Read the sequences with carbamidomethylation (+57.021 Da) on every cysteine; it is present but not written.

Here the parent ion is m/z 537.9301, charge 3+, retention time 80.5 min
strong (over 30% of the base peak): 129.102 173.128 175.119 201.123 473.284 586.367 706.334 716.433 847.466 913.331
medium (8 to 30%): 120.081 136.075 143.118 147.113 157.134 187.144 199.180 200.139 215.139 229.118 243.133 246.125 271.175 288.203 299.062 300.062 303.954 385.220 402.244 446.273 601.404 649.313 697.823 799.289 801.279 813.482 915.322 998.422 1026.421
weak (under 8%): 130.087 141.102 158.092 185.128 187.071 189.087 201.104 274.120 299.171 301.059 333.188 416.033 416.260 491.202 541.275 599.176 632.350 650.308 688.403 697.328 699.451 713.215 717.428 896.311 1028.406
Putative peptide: SLNSEMDNILANLR + a sodium ion in place of a proton (+21.982 Da) (site open)
Certainty: fairly confident, 90%
Organism: Mus musculus
Peak annotations: 157.134 is internal-LA-CO; 158.092 is y1-NH3+; 173.128 is a2+; 175.119 is y1+; 185.128 is internal-LA; 201.123 is b2+; 271.175 is y2-NH3+; 288.203 is y2+; 299.171 is internal-LAN; 385.220 is y3-NH3+; 402.244 is y3+; 473.284 is y4+; 541.275 is y9++; 586.367 is y5+; 649.313 is y11++; 697.328 is y12-H2O++; 697.823 is y12-NH3++; 699.451 is y6+; 706.334 is y12++; 799.289 is b7+; 896.311 is b8-NH3+; 913.331 is b8+; 998.422 is a9+; 1026.421 is b9+

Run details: The analysed material came from Mus musculus. The study examines brain proteome changes in a creatine transporter (Slc6a8) knockout mouse model of creatine transporter deficiency and the effect of intranasal dodecyl creatine ester treatment. Label-free proteomics was done on cortex, hippocampus, cerebellum, brain stem and muscle from wild-type, vehicle-treated knockout and treated knockout mice (8 per group). This run set holds vehicle-treated knockout and wild-type mice. For digestion, trypsin was used. The instrument was Q Exactive HF, and the fragmentation method was HCD.